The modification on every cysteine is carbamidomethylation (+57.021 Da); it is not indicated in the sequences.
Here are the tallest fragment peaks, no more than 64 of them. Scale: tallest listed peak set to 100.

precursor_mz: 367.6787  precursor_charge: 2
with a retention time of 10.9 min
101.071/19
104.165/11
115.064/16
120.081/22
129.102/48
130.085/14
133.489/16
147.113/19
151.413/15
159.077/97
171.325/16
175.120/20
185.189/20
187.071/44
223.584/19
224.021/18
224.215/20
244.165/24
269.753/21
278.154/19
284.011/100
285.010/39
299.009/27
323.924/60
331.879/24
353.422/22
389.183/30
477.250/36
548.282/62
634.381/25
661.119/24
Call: DAAAQMK
Confidence: 0.98
Mods: none; Monoisotopic mass: 733.3429 Da; Precursor error: -0.0 ppm; Share of listed intensity explained: 41%; Bond coverage: 4 of 6; Species: Vibrio cholerae; Residues whose order the peaks leave open: D1-A2, A4-Q5
Fragment ions: a2 (159.077), y5 (548.282), y1-H2O (129.102), b2 (187.071), y4 (477.250), y3-NH3 (389.183), y2 (278.154), y1 (147.113), imm. Q (101.071), y1-NH3 (130.085)

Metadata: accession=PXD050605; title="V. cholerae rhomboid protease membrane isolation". This one is from Vibrio cholerae O1 biovar El Tor str. N16961. Cleaved with trypsin. Spectrometer: Orbitrap Fusion Lumos.